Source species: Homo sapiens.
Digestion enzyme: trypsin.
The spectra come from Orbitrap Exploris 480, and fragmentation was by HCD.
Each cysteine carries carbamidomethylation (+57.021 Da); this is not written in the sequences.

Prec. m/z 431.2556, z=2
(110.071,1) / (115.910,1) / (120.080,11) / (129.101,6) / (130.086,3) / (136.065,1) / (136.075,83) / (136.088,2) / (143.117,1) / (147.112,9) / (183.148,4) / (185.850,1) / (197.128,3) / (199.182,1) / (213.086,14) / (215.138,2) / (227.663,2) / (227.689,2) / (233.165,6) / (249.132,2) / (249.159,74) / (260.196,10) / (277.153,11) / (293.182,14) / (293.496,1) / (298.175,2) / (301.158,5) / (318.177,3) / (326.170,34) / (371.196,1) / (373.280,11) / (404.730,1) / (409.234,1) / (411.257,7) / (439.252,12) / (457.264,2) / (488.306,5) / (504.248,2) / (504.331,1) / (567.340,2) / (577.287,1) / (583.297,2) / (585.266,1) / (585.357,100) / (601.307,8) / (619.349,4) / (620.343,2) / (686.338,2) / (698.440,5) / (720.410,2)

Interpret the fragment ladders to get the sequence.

The precursor at m/z 431.2556 with charge 2+ has a neutral mass of 860.497 Da.

Beginning at water plus a proton (19.018), read the y ions from the C-terminus:
y1 147.112: +128.094 = K
y2 260.196: +113.084 = L/I
y3 373.280: +113.084 = L/I
y4 488.306: +115.026 = D
y5 585.357: +97.051 = P
y6 698.440: +113.083 = L/I
Subtracting the last y ion from MH+: 163.06 = Y

Record: peptide YLPDIIK, matched; mass 860.501 Da, calculated. The ladders do not distinguish L from I.

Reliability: 99%
Assignments:
y1-H2O 129.101
y1-NH3 130.086
imm(Y) 136.075
y1 147.112
internal-PD 213.086
a2 249.159
y2 260.196
b2 277.153
y5++ 293.182
internal-LPD 326.170
y3 373.280
internal-LPDI 439.252
y4 488.306
y5 585.357
y6 698.440